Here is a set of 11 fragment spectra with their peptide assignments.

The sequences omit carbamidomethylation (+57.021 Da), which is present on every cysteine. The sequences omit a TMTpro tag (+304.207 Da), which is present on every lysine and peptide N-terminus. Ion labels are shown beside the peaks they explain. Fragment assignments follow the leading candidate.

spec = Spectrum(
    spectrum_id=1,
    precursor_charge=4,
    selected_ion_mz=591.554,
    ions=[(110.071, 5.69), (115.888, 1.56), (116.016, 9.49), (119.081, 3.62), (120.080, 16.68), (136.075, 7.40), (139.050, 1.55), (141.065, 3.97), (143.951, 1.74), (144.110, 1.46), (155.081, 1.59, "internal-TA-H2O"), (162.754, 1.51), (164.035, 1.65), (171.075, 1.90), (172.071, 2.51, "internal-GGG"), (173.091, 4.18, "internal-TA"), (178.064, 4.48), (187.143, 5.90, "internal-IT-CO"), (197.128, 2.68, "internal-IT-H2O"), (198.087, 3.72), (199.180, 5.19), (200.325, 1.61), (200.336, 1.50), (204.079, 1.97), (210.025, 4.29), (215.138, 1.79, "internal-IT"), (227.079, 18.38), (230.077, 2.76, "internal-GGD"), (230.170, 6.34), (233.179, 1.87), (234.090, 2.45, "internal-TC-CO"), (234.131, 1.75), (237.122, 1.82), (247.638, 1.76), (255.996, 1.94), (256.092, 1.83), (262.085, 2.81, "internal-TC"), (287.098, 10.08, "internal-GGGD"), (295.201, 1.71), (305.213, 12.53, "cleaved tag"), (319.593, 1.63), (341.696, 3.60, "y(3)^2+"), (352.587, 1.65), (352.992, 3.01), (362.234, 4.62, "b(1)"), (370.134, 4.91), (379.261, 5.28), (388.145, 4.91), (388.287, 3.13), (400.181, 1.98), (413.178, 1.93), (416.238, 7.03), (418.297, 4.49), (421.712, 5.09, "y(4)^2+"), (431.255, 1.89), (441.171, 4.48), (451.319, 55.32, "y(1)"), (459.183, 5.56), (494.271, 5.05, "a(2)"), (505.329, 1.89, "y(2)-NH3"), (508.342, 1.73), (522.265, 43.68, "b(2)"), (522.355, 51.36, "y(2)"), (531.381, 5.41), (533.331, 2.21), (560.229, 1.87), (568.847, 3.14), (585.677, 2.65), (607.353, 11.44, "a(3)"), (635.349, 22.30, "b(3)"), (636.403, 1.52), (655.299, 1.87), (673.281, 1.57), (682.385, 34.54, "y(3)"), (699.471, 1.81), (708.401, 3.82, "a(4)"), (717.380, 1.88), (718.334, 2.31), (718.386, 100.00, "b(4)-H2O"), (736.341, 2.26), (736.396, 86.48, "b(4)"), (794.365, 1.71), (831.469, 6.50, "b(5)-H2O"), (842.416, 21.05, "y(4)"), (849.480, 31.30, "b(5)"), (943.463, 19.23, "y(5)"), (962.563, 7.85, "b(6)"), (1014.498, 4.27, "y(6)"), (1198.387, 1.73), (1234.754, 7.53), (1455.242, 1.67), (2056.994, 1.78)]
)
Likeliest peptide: GCITIIGGGDTATCCAK, confident
Modified residues: only the fixed ones
Observed mass: 2362.187 Da
Residues whose order the peaks leave open: G7-T11

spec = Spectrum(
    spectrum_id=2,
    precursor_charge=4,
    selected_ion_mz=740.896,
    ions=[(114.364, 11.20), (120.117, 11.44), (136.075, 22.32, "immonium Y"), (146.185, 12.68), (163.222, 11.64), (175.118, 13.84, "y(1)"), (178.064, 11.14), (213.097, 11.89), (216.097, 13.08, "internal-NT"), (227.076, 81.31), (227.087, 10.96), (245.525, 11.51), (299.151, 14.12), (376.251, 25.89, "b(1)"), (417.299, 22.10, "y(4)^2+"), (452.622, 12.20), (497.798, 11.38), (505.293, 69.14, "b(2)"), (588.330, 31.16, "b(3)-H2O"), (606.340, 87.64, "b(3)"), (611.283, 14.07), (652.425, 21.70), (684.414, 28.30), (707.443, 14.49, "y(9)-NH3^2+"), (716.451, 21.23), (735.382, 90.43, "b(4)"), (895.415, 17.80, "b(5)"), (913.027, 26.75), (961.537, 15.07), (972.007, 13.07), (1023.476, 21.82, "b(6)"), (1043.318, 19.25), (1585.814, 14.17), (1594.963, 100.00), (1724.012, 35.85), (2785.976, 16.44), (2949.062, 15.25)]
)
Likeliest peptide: AETECQNTEYQQLLDIKIR, fairly confident
Modified residues: only the fixed ones
Observed mass: 2959.555 Da
Residues whose order the peaks leave open: N7-D15, I16-I18

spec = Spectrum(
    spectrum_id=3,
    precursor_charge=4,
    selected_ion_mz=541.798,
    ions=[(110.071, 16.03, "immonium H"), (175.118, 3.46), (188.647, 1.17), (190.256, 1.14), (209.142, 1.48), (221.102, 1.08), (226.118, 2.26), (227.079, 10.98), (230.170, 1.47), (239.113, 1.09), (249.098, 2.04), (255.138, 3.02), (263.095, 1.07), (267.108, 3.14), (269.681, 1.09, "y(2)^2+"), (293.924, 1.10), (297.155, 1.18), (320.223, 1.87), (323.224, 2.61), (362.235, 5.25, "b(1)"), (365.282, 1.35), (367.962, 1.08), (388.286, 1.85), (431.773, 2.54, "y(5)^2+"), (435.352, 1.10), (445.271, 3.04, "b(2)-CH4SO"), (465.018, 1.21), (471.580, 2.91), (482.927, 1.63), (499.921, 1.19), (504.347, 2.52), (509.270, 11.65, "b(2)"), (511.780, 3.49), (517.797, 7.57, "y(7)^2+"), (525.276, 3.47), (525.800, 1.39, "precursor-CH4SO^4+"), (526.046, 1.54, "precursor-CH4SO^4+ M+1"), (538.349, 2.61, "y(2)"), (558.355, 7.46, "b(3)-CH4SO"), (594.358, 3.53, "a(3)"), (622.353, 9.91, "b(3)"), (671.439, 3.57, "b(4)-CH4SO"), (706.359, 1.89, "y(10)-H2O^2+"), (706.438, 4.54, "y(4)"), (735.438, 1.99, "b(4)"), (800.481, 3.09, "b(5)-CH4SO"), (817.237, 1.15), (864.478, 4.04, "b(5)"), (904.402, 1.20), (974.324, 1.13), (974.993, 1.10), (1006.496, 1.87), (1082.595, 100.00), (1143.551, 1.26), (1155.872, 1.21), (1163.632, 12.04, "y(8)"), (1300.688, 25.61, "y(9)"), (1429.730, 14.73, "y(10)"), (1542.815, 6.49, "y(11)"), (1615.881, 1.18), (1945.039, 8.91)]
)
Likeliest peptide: GM(ox)IIEHEGDRPASK, confident
Modified residues: oxidation on M2
Observed mass: 2163.163 Da
Residues whose order the peaks leave open: G8-D9, P11-A12, S13-K14

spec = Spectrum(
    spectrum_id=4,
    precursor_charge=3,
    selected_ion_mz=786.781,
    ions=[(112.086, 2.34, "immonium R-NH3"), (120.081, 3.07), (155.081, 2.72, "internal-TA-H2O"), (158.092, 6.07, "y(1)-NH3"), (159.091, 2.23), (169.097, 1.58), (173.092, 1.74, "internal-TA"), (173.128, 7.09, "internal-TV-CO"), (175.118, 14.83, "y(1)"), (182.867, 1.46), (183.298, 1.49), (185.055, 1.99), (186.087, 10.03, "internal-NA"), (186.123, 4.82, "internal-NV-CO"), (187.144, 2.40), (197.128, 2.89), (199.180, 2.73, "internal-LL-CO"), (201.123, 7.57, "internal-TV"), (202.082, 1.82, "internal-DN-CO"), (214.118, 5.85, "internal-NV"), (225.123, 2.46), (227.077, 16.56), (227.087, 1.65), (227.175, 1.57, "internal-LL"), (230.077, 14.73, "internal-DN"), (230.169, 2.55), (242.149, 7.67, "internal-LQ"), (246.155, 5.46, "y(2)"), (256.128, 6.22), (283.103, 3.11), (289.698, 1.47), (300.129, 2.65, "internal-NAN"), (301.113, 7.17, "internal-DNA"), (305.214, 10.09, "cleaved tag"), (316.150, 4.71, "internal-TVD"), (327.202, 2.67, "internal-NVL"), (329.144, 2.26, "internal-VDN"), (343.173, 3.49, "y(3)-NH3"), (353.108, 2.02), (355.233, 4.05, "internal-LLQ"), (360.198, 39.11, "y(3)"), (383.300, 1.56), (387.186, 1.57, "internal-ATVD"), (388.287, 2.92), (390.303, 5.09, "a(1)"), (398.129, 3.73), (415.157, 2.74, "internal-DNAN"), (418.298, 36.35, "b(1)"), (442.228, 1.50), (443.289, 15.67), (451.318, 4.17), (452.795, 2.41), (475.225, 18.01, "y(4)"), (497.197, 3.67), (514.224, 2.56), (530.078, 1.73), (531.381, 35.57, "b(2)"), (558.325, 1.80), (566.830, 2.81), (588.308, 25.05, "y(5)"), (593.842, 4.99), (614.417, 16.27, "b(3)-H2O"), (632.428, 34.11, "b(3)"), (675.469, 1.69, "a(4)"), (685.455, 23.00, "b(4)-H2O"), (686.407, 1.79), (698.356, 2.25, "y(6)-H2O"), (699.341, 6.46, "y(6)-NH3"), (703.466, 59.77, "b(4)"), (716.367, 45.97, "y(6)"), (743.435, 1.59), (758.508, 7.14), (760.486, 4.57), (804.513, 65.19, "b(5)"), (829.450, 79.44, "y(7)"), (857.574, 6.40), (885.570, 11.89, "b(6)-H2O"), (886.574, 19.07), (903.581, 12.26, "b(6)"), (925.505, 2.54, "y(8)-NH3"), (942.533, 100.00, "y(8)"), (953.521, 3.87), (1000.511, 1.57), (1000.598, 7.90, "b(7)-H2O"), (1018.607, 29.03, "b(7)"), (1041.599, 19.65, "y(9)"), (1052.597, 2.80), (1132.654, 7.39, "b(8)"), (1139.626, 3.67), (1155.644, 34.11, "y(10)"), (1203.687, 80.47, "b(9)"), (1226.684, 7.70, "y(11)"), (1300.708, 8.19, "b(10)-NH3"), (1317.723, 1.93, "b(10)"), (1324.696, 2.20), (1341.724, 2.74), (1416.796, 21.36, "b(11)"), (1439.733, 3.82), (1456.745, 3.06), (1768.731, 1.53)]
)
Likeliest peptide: ILTATVDNANVLLQIDNAR, confident
Modified residues: only the fixed ones
Observed mass: 2357.321 Da
Residues whose order the peaks leave open: none

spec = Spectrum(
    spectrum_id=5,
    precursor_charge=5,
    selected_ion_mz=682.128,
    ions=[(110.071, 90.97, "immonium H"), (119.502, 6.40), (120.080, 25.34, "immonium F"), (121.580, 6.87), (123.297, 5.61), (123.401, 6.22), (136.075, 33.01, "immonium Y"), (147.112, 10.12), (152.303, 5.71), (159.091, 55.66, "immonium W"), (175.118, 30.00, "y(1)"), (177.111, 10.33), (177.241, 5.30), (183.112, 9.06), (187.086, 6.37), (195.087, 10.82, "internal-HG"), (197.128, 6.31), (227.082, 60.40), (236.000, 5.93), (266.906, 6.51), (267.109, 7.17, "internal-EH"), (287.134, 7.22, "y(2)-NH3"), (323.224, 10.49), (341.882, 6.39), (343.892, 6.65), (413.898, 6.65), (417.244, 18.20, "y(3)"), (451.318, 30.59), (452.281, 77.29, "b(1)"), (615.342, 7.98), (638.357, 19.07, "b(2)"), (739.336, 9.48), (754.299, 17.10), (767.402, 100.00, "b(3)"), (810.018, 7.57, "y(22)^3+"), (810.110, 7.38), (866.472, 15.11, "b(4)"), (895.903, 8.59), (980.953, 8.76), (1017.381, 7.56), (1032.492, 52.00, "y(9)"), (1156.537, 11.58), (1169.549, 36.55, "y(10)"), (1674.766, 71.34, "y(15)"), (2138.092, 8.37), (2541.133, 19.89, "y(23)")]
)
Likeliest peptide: FWEVISDEHGIDPTGSYHGDSDLQLER, fairly confident
Modified residues: only the fixed ones
Observed mass: 3405.604 Da
Residues whose order the peaks leave open: S6-D12, P13-Y17, G19-Q24, L25-E26

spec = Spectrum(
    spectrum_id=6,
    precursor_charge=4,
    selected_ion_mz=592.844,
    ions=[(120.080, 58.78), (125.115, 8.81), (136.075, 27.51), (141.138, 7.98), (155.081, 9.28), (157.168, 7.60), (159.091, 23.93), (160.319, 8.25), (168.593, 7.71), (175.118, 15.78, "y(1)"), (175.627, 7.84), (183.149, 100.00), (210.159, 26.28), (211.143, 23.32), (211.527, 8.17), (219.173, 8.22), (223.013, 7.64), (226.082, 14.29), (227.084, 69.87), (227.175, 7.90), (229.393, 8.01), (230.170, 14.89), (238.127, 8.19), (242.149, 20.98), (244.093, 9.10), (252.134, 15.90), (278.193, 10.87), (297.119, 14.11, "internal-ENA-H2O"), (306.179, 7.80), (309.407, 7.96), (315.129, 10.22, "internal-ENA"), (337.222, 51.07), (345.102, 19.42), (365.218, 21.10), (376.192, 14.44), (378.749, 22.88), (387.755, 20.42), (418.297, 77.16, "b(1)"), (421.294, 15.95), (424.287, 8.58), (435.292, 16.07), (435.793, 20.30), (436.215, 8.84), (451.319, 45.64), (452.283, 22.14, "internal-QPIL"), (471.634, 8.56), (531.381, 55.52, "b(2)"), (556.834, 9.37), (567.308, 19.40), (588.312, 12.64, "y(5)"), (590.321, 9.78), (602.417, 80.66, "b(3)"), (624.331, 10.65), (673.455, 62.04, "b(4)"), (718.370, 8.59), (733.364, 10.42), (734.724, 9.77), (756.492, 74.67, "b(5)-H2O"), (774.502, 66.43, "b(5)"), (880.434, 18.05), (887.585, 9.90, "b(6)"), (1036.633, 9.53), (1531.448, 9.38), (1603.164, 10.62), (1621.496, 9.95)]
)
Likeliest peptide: IIAATIENAQPILQIDNAR, fairly confident
Modified residues: only the fixed ones
Observed mass: 2367.347 Da
Residues whose order the peaks leave open: E7-Q14, I15-A18

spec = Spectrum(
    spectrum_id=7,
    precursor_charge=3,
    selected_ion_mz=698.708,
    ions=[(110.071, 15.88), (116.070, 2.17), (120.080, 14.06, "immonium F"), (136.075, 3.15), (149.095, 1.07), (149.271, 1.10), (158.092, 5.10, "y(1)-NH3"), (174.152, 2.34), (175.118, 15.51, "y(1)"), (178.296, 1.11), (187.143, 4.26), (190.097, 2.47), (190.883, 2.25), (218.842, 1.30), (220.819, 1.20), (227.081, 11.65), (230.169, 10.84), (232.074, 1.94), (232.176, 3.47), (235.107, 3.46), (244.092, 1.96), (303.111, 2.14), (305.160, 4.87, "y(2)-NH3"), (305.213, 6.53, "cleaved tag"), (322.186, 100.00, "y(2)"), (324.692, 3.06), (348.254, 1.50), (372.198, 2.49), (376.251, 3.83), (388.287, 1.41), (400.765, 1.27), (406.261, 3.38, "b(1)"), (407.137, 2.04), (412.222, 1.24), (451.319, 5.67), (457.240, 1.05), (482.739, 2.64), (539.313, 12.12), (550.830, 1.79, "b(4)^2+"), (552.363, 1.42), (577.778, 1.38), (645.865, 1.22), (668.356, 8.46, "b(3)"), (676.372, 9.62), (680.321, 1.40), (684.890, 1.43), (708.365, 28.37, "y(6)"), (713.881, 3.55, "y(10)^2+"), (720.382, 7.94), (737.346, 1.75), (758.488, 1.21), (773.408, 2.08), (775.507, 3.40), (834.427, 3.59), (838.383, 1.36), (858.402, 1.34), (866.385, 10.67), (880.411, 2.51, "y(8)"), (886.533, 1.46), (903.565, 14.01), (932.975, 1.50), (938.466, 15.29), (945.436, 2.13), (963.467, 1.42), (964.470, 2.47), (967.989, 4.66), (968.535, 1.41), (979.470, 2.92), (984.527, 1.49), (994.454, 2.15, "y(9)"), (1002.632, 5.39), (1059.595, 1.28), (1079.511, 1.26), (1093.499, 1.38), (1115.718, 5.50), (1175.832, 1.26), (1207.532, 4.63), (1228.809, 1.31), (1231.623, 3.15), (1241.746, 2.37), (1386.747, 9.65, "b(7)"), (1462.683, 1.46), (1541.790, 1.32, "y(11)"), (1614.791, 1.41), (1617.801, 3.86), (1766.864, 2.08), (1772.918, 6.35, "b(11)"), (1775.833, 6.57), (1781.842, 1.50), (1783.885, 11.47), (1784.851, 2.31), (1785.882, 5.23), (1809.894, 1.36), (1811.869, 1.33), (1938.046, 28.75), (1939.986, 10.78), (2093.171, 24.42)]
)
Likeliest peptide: TFDKNGDGTIDFR, confident
Modified residues: only the fixed ones
Observed mass: 2093.102 Da
Residues whose order the peaks leave open: G6-D7, G8-D11

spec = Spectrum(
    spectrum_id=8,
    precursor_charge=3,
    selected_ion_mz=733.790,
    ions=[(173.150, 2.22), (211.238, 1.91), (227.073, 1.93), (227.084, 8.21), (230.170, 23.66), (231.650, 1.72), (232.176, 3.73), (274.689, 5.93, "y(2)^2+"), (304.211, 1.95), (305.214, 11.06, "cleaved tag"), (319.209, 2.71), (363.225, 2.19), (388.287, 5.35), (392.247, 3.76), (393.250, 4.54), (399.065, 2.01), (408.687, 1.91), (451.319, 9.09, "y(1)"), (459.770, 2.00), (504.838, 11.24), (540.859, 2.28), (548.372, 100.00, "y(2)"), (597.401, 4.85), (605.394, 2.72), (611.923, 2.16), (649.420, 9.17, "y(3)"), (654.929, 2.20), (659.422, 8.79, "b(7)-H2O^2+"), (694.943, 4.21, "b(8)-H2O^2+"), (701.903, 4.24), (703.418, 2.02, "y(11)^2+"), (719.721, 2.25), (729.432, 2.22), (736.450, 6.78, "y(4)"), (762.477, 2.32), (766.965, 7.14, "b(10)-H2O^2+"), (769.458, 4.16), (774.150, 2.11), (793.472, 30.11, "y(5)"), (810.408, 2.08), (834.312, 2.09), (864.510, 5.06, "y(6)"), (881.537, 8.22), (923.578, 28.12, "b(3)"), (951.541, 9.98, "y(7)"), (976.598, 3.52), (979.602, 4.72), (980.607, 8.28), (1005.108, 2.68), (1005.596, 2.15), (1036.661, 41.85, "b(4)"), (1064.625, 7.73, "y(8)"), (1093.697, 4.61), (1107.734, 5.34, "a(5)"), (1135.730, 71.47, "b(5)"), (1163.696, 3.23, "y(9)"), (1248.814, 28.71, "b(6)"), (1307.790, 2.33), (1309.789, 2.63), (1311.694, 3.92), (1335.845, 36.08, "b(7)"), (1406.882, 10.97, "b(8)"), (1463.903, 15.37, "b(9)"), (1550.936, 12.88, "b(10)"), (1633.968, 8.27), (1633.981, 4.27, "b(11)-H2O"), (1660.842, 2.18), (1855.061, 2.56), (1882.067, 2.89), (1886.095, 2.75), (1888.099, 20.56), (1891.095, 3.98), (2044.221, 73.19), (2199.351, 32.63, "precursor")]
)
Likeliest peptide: GKEIVLSAGSTPK, confident
Modified residues: only the fixed ones
Observed mass: 2198.348 Da
Residues whose order the peaks leave open: G1-K2

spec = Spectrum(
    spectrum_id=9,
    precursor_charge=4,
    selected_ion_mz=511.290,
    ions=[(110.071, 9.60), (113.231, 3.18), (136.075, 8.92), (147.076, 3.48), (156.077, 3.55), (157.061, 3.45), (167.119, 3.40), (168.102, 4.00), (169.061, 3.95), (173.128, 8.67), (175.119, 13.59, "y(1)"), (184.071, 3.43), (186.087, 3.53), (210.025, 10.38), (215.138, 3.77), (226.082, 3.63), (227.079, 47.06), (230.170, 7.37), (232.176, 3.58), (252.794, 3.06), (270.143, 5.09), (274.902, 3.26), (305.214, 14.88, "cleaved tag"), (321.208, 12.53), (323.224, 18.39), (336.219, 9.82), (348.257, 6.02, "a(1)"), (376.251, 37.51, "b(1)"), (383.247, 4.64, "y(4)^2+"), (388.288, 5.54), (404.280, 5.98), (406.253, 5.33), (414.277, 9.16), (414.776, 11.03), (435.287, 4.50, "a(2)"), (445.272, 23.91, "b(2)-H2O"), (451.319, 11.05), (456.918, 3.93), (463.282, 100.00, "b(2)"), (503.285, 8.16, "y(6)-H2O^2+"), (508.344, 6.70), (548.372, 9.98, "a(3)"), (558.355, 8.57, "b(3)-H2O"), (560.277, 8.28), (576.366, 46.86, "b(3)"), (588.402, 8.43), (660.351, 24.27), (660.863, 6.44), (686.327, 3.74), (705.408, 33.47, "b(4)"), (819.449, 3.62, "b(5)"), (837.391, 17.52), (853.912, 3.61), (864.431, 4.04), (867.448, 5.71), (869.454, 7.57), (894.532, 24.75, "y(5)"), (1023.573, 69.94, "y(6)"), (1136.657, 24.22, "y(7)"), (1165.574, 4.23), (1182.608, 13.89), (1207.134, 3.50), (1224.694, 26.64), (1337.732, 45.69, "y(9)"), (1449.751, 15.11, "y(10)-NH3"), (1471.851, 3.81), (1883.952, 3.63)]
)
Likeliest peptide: ASLENSLEETKGR, confident
Modified residues: only the fixed ones
Observed mass: 2041.131 Da
Residues whose order the peaks leave open: T10-G12

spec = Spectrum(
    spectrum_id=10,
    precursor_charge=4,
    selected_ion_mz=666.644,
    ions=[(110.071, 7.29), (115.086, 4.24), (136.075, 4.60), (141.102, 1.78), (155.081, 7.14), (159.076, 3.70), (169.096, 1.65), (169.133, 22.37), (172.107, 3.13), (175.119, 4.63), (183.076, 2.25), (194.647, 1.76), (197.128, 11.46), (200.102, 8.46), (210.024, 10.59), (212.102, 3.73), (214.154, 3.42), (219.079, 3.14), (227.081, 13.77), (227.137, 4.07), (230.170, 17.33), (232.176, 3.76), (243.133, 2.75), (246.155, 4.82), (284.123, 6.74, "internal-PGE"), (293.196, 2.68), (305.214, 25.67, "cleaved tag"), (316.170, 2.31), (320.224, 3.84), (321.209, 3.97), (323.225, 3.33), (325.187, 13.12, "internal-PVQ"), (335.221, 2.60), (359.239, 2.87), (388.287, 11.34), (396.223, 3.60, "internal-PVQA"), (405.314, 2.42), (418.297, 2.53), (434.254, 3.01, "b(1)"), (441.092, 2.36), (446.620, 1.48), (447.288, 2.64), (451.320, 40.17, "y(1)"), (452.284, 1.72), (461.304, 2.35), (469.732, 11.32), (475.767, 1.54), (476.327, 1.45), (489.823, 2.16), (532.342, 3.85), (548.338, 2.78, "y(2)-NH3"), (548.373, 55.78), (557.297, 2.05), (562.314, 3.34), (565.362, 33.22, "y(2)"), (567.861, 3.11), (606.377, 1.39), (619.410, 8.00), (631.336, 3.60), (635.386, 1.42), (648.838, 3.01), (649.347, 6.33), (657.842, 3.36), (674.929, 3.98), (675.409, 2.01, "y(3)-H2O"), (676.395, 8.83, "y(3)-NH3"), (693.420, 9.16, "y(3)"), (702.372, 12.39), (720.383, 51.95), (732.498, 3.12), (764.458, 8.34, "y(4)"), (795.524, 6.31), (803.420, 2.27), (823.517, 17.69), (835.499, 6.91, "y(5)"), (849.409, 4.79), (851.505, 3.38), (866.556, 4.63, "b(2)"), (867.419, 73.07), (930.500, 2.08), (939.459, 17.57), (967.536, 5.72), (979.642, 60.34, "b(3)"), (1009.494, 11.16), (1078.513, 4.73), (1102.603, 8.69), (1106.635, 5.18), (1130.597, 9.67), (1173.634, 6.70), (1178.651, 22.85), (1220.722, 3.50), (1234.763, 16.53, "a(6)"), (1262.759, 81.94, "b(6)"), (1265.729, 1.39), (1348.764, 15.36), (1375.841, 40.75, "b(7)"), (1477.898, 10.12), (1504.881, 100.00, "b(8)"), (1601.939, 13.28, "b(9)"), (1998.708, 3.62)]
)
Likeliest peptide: EKLPGELEPVQAAQNK, confident
Modified residues: only the fixed ones
Observed mass: 2662.547 Da
Residues whose order the peaks leave open: P4-E6, V10-Q11

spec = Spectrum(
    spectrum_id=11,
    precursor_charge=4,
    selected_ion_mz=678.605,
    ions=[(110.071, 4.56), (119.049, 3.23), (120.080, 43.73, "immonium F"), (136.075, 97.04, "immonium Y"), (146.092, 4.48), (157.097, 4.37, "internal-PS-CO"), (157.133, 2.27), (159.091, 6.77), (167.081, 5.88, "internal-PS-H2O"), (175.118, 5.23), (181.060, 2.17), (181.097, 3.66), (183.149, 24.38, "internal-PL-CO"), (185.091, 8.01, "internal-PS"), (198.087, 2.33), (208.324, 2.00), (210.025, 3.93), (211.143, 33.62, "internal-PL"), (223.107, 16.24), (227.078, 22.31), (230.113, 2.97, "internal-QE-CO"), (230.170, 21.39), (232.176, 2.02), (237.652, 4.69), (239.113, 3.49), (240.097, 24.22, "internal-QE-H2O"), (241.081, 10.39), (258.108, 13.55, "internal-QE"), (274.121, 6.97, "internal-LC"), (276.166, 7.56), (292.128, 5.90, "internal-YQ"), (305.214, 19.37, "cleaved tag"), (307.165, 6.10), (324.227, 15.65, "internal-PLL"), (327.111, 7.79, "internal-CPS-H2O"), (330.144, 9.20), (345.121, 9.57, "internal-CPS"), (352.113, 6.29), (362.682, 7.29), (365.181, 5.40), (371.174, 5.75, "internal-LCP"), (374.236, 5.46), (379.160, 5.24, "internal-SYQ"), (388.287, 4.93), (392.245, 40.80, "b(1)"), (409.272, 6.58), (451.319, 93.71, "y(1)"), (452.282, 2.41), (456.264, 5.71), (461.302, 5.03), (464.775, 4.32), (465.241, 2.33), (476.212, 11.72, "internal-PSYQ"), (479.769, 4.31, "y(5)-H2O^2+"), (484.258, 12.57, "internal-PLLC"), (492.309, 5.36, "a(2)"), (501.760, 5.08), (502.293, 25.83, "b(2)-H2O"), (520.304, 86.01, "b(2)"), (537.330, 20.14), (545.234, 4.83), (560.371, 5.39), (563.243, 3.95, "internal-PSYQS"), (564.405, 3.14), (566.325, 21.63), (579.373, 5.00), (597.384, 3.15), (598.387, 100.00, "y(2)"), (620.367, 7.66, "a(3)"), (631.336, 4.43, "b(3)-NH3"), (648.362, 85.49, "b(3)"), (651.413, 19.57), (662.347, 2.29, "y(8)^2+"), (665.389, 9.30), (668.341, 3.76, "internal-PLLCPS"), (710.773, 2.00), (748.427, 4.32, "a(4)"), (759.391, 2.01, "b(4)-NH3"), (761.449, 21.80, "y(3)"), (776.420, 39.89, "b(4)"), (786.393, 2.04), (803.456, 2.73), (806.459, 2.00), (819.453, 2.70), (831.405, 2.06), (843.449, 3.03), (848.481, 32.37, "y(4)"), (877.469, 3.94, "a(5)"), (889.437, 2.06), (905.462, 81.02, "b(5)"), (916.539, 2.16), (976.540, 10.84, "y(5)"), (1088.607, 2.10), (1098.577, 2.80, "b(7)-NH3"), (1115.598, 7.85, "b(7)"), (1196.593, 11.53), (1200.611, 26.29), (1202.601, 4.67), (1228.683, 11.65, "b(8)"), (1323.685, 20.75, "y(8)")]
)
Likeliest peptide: SQQQEPLLCPSYQSYFK, confident
Modified residues: only the fixed ones
Observed mass: 2710.391 Da
Residues whose order the peaks leave open: P6-L7, P10-Y12

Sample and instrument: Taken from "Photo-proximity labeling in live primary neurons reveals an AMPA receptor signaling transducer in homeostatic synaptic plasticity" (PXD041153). Sample: Rattus norvegicus. Digestion of the proteins employed trypsin. MS used: Orbitrap Exploris 480. Fragment peaks have been charge-reduced to 1+ wherever their charge could be determined.